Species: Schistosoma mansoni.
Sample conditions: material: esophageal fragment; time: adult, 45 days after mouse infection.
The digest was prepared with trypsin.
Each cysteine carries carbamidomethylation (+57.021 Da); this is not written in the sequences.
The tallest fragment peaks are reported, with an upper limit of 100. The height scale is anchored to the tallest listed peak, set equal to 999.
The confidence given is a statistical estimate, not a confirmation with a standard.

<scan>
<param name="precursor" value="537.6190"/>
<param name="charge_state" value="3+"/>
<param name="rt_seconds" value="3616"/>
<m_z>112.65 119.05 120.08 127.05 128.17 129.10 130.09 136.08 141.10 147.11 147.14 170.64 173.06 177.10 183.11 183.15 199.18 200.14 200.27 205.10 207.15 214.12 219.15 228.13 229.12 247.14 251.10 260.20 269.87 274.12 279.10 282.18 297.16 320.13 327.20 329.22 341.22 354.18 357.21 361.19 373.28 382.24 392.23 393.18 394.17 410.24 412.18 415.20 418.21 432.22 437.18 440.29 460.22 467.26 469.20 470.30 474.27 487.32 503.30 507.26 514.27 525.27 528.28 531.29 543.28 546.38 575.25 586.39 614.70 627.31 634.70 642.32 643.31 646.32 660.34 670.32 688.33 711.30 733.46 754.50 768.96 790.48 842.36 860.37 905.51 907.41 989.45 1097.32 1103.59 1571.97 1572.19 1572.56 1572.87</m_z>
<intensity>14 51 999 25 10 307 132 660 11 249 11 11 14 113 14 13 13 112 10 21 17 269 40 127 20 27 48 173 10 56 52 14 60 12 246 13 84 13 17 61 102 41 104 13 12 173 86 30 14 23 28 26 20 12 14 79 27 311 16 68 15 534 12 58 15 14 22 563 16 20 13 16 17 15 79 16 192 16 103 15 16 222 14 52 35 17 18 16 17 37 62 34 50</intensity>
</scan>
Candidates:
1. EGKLDYDGFVNLIK: firm
Modified residues: none
Molecular formula: C74H115N17O23
Error: -0.0 ppm
Intensity explained: 82%
Bond coverage: 9 of 13
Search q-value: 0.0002
Species: Schistosoma mansoni
Precursor neutral mass: 1609.835 Da
Peak assignments:
120.08: immonium F
129.10: y1-H2O
130.09: y1-NH3
136.08: immonium Y
147.11: y1
173.06: DG internal
177.10: GF-CO internal
200.14: NL-CO internal
205.10: GF internal
214.12: VN internal
219.15: FV-CO internal
228.13: NL internal
229.12: LD internal
247.14: FV internal
251.10: DY-CO internal
260.20: y2
279.10: DY internal
297.16: b3-H2O
320.13: DGF internal
327.20: VNL internal
341.22: NLI internal
357.21: KLD internal
361.19: FVN internal
373.28: y3
410.24: b4-H2O
418.21: GFVN internal
440.29: VNLI internal
470.30: y4-NH3
474.27: FVNL internal
487.32: y4
525.27: b5-H2O
543.28: b5
586.39: y5
688.33: b6-H2O
733.46: y6
790.48: y7
860.37: b8-H2O
905.51: y8